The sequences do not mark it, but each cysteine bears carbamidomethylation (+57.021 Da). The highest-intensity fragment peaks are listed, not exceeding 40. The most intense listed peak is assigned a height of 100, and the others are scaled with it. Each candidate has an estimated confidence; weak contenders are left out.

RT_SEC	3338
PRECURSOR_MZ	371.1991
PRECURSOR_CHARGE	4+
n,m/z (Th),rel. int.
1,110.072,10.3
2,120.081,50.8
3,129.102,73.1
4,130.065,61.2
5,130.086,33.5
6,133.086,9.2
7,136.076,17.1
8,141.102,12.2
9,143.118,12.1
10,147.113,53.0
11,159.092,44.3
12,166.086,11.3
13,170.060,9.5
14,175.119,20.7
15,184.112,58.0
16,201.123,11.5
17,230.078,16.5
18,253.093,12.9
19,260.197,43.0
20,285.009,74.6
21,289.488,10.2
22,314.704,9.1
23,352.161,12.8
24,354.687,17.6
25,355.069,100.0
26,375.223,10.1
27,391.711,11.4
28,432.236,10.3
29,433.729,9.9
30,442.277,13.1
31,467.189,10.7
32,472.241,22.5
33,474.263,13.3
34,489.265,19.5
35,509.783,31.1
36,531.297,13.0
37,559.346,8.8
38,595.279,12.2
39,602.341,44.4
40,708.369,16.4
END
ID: LKDHVDWVNDIK (very likely)
Modified residues: none
Calculated mass: 1480.7674 Da
Precursor neutral mass: 1480.767 Da
Stretches of unproven order: L1-D6, W7-V8
Fragment annotation:
110.072	imm. H
129.102	y1-H2O
130.086	y1-NH3
147.113	y1
159.092	imm. W
260.197	y2
352.161	int. DHV
354.687	b6^2
375.223	y3
467.189	int. DHVD
472.241	y4-NH3
489.265	y4
708.369	b6

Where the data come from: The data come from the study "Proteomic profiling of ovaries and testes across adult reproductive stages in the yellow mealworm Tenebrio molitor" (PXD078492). Organism(s): Tenebrio molitor. Conditions of this sample: material: ovary; time: 1 days post-eclosion. Peptides were produced with trypsin as the protease. The fragmentation method was HCD, and the measurements were made on Q Exactive HF.